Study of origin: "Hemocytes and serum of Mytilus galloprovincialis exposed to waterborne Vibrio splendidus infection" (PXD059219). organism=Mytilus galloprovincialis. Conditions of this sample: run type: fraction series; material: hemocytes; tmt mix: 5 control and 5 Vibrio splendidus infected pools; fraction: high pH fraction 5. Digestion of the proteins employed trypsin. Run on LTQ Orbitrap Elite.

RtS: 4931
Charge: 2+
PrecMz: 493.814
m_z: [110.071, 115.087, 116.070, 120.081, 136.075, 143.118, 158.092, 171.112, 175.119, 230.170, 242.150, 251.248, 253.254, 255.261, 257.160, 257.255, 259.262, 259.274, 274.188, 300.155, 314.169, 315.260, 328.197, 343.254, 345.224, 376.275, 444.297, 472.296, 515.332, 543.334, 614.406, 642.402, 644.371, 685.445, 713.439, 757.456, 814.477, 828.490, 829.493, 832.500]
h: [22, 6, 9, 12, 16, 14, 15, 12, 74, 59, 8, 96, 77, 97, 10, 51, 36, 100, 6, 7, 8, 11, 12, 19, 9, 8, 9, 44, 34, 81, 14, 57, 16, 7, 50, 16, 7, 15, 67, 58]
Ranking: {"[+229.1629]-LEAVAVR": "99%"}
Theoretical neutral mass: 985.6123 Da
Bond coverage: 6 of 6
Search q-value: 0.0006
From protein: Adenylyl cyclase-associated protein (MGAL_10B048341, A0A8B6HDD1)
Protein positions: 110-116
Assigned peaks: 175.119 is y1 | 274.188 is y2 | 345.224 is y3 | 444.297 is y4 | 515.332 is y5 | 644.371 is y6 | 343.254 is b1 | 472.296 is b2 | 543.334 is b3 | 642.402 is b4 | 713.439 is b5 | 158.092 is y1-NH3 | 257.160 is y2-NH3 | 328.197 is y3-NH3 | 315.260 is a1 | 614.406 is a4 | 685.445 is a5 | 242.150 is int AVA | 300.155 is int EAV | 230.170 is tag ion